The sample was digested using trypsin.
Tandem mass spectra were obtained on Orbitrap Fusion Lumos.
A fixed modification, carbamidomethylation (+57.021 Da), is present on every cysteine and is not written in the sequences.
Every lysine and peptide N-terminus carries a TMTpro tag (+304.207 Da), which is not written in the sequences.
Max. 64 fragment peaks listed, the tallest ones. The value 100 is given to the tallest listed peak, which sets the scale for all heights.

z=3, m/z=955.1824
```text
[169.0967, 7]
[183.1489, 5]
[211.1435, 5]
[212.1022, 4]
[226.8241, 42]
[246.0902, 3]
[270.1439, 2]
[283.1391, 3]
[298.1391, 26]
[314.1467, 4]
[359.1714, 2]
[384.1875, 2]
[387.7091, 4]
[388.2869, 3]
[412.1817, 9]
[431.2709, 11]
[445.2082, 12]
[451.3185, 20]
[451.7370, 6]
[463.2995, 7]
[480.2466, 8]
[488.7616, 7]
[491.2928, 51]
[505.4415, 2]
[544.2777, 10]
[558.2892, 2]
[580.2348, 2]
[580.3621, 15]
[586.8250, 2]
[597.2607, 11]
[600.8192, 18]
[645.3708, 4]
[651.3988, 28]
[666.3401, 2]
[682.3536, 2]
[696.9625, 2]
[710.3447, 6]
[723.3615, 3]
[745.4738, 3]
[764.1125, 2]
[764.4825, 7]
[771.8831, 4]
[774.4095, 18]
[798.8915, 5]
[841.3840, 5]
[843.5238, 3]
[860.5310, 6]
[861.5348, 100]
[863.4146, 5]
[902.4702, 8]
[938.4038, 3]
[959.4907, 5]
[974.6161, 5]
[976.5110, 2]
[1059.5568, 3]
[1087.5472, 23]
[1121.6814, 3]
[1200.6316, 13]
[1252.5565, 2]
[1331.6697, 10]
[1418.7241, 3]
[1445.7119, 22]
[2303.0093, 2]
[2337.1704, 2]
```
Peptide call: WPGEQGQIMNPAEFIPLAEK [0.99]
Cleavages seen: 16 of 19
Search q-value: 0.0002
Observed mass: 2862.525 Da
Order taken from the database: P2-G3, P11-E13
Peak labels:
int. PA	169.0967
int. IP-CO	183.1489
int. IP	211.1435
int. NP	212.1022
int. MN	246.0902
int. NPA	283.1391
int. PAE	298.1391
int. QGQ	314.1467
int. IMN	359.1714
int. PGEQ	412.1817
y5++	431.2709
int. PAEF	445.2082
y1+	451.3185
a1+	463.2995
b1+	491.2928
int. PAEFI	558.2892
y2+	580.3621
int. PGEQGQ	597.2607
b3+	645.3708
y3+	651.3988
y4+	764.4825
b4+	774.4095
y5-H2O+	843.5238
y5+	861.5348
b5+	902.4702
b6+	959.4907
y6+	974.6161
a7+	1059.5568
b7+	1087.5472
y7+	1121.6814
b8+	1200.6316
b9+	1331.6697
b10+	1445.7119